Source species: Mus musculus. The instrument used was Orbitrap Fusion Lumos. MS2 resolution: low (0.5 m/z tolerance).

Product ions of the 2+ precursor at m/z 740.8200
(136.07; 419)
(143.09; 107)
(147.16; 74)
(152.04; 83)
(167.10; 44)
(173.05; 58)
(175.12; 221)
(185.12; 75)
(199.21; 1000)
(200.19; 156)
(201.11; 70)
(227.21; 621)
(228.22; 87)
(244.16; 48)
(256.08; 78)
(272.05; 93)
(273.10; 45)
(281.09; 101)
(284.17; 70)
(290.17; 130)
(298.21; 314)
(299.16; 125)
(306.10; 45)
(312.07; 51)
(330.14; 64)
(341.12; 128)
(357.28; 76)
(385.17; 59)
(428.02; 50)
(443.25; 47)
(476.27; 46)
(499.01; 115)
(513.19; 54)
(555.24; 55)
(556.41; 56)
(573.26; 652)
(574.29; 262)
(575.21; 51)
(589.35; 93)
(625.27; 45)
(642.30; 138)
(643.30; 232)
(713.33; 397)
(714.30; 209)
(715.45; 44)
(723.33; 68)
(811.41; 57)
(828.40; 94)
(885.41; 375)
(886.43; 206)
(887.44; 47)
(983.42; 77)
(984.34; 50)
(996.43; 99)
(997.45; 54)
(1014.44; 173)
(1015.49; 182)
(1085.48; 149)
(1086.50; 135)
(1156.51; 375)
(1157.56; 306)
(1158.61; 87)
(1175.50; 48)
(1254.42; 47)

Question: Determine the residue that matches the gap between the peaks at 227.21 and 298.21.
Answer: gap=71.00; residue=alanine (A); residue mass=71.04

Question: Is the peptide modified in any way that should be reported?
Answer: Yes, record phosphorylation on S9.

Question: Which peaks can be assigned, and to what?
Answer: 175.12 = y1 +R | 290.17 = y2 +D | 476.27 = y4 +GE | 573.26 = y5 +P | 811.41 = y7 +AS(ph) | 983.42 = y9 +GD | 1254.42 = y12 +AAE | 227.21 = b2 +LI | 298.21 = b3 +A | 272.05 = y2-18 | 642.30 = y6-98 | 713.33 = y7-98 | 357.28 = y7-98^2 | 828.40 = y8-98 | 885.41 = y9-98 | 443.25 = y9-98^2 | 1014.44 = y10-98 | 1085.48 = y11-98 | 1156.51 = y12-98 | 199.21 = a2 | 574.29 = y5 iso1 | 714.30 = y7-98 iso1 | 886.43 = y9-98 iso1 | 984.34 = y9 iso1 | 1157.56 = y12-98 iso1

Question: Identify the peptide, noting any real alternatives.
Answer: LIAAEGDAS(ph)PGEDR (very high, 99%)